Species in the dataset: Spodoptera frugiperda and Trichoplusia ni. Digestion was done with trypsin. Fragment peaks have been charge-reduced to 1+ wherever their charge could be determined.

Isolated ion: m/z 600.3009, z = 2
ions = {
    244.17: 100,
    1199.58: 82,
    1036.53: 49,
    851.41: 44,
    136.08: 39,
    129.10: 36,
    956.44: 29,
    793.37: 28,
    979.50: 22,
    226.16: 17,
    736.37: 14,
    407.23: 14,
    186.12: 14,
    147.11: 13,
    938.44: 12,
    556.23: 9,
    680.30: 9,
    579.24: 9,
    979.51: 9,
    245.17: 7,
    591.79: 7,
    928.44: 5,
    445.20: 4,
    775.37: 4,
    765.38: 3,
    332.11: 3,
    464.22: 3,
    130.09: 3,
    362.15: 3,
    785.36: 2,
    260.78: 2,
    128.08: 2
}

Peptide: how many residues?
Peptide length = 10 residues.

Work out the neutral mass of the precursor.
1198.587 Da. Working: subtract the proton mass 1.00728 from the m/z, then multiply by 2.

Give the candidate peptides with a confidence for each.
YGKDDTLYPK, very high

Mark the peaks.
129.10  y1-H2O+
130.09  y1-NH3+
136.08  immonium Y
147.11  y1+
186.12  internal GK
226.16  y2-H2O+
244.17  y2+
332.11  internal DDT
407.23  y3+
445.20  internal DDTL
464.22  b4+
579.24  b5+
591.79  p-NH3++
680.30  b6+
765.38  a7+
775.37  b7-H2O+
793.37  b7+
851.41  y7+
928.44  a8+
938.44  b8-H2O+
956.44  b8+
979.51  y8+
1036.53  y9+

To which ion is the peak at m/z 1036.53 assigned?
m/z 1036.53 corresponds to y9+, i.e. the last 9 residues (GKDDTLYPK), charge 1+.